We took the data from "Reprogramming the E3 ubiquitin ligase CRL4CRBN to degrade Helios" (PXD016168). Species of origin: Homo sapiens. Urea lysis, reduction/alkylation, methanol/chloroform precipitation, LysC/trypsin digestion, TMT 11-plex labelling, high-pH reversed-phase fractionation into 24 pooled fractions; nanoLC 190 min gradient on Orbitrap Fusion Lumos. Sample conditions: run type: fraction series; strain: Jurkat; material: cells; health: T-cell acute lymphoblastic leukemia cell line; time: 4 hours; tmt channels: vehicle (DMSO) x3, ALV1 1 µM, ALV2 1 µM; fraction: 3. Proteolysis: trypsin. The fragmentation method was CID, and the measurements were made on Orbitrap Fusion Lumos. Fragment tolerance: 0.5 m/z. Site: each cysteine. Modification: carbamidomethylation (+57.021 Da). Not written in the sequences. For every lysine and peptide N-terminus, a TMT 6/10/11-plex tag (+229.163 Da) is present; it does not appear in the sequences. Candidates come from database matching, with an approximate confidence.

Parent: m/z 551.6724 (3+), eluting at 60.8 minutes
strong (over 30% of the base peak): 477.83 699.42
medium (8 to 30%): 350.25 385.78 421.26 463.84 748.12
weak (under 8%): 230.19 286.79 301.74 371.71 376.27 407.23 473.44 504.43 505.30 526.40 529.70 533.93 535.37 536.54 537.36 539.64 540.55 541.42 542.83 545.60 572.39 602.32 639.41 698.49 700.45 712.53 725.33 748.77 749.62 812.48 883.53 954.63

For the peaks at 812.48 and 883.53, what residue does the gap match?
The peaks are 71.05 apart, matching alanine (A) with residue mass 71.04.

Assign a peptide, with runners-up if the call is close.
* QEAPDALPLLK (prob. 99%)

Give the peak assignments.
350.25	y4++
376.27	y1
385.78	b5++
407.23	y5++
421.26	b6++
477.83	b7++
526.40	b8++
545.60	prec-H2O+++
602.32	y3
699.42	y4
700.45	y4 isotope
812.48	y5
883.53	y6
954.63	b7